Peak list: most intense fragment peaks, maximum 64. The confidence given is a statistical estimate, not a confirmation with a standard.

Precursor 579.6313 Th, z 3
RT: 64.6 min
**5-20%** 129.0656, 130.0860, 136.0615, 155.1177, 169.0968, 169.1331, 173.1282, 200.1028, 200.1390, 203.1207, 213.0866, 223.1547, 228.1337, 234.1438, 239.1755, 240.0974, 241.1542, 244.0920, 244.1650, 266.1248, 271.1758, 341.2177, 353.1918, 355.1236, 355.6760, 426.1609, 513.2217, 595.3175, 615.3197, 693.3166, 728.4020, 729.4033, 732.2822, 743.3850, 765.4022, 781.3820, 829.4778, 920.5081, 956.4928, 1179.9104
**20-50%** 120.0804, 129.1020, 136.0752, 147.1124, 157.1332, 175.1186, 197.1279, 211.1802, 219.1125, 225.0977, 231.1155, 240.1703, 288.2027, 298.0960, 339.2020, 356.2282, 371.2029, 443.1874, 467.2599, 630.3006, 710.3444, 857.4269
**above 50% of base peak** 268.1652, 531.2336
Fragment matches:
- y1-H2O, 129.1020
- y1-NH3, 130.0860
- y1, 147.1124
- int. QA, 200.1028
- int. NI-CO, 200.1390
- int. HS, 225.0977
- int. NI, 228.1337
- y2, 234.1438
- a2, 240.1703
- int. QD, 244.0920
- b2, 268.1652
- int. C[Carbamidomethyl]H, 298.0960
- b3, 339.2020
- y3-H2O, 353.1918
- y3, 371.2029
- int. AQQD, 443.1874
- b4, 467.2599
- y4-H2O, 513.2217
- y4, 531.2336
- b5, 595.3175
- y5, 630.3006
- b6-NH3, 693.3166
- b6, 710.3444
- y6, 743.3850
- b7, 781.3820
- y7, 857.4269
- y8, 956.4928
What it could be:
  [Delta:H(2)C(2)]-LQAQQDAVNIVC[Carbamidomethyl]HSK (fairly high)
Modified residues: an acetaldehyde adduct on the N-terminus and carbamidomethylation on C12; Calculated mass: 1735.8676 Da; Error: +2.6 ppm; Bond coverage: 13 of 14; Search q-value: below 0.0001; From protein: 26S proteasome non-ATPase regulatory subunit 4 (PSMD4, P55036); Location: 26-40; Taxon: Homo sapiens

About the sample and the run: Origin (species): Homo sapiens. Recorded for this sample: strain: OCI-AML5; material: cells. The proteins underwent trypsin digestion. Spectra were recorded on Q Exactive HF using HCD fragmentation.